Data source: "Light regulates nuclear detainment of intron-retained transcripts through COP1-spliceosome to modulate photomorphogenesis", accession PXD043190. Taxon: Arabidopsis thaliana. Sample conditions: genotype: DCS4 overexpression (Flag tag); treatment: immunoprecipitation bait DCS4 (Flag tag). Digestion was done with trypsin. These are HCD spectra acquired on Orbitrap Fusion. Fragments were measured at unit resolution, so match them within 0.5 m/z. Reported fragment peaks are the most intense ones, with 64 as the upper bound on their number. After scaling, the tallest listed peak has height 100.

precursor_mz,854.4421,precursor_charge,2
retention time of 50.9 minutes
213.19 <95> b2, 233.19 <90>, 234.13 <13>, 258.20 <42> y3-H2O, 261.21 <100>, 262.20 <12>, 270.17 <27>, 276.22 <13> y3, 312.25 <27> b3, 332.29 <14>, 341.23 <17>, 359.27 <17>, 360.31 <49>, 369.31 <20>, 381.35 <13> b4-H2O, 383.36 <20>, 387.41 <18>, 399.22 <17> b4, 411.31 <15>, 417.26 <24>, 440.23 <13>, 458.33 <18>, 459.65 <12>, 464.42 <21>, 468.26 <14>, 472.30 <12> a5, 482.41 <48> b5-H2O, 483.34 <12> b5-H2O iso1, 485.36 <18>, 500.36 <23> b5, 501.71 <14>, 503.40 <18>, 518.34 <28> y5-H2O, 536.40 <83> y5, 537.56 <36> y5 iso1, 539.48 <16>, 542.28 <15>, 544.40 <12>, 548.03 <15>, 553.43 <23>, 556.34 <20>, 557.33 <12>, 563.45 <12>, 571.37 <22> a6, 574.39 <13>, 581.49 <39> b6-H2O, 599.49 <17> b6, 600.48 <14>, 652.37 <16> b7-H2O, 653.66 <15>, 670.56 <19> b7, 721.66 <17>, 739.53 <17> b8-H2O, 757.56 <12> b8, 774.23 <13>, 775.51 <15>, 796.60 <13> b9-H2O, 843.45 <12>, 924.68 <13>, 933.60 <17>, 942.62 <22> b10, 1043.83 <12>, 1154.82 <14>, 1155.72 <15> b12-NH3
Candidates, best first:
* VIVSTVASGQTEPYVGT (almost certain)
Elemental formula: C75H122N18O27; Mass error: -1.8 ppm; Bond coverage: 10 of 16; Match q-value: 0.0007; Specificity: one end was not made by the enzyme; Order not shown by the fragments: V1-I2, G9-Q10, T11-E12, P13-Y14, V15-T17